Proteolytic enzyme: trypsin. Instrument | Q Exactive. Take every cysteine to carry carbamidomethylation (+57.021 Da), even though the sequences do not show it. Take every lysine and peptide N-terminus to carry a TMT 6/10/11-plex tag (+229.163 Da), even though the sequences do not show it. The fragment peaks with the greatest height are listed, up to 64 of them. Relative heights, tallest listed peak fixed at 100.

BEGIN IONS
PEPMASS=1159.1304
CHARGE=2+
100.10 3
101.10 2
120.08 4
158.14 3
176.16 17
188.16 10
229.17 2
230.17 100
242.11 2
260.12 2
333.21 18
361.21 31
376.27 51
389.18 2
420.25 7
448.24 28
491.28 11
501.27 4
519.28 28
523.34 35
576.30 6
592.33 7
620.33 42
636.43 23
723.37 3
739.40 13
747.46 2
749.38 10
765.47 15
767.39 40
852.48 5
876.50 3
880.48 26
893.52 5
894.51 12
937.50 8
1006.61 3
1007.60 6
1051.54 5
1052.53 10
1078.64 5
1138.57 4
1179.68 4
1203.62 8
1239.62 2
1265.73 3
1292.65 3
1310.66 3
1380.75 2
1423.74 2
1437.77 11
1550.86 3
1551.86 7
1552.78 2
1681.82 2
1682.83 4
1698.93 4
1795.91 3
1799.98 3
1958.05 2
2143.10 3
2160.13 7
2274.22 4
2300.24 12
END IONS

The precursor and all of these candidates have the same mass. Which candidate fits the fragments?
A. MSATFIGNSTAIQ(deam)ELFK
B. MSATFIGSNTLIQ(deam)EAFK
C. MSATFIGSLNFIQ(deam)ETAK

The answer is MSATFIGNSTAIQ(deam)ELFK, option A. The b and y ions that match come to 25 for A, 17 for B and 11 for C.

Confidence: very high, 99%
Fragment annotation: 120.08 -> Imm-F, 230.17 -> cleaved tag, 242.11 -> SAT-H2O internal, 260.12 -> SAT internal, 333.21 -> a1, 361.21 -> b1, 376.27 -> y1, 420.25 -> a2, 448.24 -> b2, 491.28 -> a3, 501.27 -> b3-H2O, 519.28 -> b3, 523.34 -> y2, 592.33 -> a4, 620.33 -> b4, 636.43 -> y3, 739.40 -> a5, 747.46 -> y4-H2O, 749.38 -> b5-H2O, 765.47 -> y4, 767.39 -> b5, 852.48 -> a6, 876.50 -> y5-H2O, 880.48 -> b6, 894.51 -> y5, 937.50 -> b7, 1007.60 -> y6, 1051.54 -> b8, 1078.64 -> y7, 1138.57 -> b9, 1179.68 -> y8, 1239.62 -> b10, 1292.65 -> b11-H2O, 1310.66 -> b11, 1380.75 -> y10, 1423.74 -> b12, 1437.77 -> y11, 1550.86 -> y12, 1552.78 -> b13, 1681.82 -> b14